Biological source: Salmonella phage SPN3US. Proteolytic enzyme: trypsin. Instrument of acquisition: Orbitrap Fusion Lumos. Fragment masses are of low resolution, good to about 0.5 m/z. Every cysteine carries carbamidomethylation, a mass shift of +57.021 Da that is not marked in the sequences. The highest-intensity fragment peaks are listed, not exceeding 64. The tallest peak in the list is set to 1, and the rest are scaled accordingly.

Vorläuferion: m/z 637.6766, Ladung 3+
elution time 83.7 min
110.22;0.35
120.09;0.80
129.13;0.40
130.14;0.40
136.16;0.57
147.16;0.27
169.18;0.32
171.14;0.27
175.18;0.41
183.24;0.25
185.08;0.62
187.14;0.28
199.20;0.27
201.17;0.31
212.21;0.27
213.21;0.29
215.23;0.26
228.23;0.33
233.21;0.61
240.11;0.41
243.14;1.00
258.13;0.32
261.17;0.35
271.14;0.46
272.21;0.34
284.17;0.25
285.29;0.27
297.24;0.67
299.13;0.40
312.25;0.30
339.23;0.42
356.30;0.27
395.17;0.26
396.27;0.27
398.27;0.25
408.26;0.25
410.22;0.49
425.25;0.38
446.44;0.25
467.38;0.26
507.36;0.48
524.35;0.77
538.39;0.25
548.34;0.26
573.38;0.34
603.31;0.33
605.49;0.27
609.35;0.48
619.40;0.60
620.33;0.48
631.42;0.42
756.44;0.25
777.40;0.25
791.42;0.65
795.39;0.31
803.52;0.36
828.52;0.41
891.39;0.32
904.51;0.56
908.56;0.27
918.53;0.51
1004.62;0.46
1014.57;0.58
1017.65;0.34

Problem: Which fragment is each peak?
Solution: y1 at 175.18, y4 at 446.44, y6 at 631.42, y7 at 791.42, y7²⁺ at 396.27, y8 at 904.51, b3 at 356.30, b7 at 795.39, b7²⁺ at 398.27, b8 at 908.56, b4-NH3 at 467.38, b7-H2O at 777.40

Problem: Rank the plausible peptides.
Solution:
- QQVQPDVLVICNALASR | 99%

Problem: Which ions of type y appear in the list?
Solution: y1, y4, y6, y7 and y8.